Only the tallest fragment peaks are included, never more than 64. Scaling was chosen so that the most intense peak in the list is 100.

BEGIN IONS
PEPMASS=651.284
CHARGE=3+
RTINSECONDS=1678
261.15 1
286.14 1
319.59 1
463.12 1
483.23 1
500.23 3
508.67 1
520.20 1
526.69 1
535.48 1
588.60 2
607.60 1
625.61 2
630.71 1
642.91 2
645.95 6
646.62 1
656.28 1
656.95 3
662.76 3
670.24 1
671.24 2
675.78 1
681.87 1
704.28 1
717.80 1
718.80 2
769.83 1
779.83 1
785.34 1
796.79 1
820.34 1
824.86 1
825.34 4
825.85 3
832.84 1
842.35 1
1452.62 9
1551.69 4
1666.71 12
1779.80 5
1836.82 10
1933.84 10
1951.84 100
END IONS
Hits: no peptide assigned
Observed mass: 1950.830 Da

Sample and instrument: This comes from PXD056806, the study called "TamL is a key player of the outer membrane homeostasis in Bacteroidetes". The sample originates from Flavobacterium johnsoniae. Experimental condition: medium: CYE medium. The digesting enzyme was trypsin. MS instrument: timsTOF Pro.